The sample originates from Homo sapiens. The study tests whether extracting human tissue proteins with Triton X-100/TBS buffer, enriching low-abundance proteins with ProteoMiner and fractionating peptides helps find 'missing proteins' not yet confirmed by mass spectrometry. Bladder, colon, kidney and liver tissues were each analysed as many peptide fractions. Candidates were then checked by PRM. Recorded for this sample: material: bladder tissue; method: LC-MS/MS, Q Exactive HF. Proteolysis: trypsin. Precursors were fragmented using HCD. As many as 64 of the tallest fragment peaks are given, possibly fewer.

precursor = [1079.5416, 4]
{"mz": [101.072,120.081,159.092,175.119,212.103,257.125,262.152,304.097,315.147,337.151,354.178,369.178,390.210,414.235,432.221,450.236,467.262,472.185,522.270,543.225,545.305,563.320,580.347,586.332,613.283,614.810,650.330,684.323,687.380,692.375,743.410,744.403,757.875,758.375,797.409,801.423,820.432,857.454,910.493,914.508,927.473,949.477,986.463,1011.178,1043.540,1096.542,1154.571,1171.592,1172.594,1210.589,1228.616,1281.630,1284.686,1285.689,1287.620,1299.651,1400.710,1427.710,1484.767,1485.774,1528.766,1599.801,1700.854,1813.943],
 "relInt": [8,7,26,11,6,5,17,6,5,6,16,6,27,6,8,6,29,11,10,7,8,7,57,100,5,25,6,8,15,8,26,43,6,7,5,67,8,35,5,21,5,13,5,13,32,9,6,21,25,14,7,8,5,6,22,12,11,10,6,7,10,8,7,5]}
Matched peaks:
ion	m/z
y1 +R	175.119
y2 +S	262.152
y3 +Q	390.210
y5 +PV	586.332
y6 +T	687.380
y7 +G	744.403
y8 +G	801.423
y9 +L	914.508
y11 +EE	1172.594
y12 +D	1287.620
y13 +L	1400.710
y14 +Q	1528.766
y15 +A	1599.801
y16 +T	1700.854
y17 +L	1813.943
QGA internal	257.125
WQ internal	315.147
LTAQ internal	414.235
Q immonium	101.072
W immonium	159.092
Sequences that fit:
1. [Acetyl]-QGQIIYNWQGAQSTQDEVAASAILTAQLDEELGGTPVQSR: very likely, 90%
Molecular formula: C185H292N52O67
Precursor error: +7.7 ppm
Bonds covered: 15 of 39
Protein's organism: Homo sapiens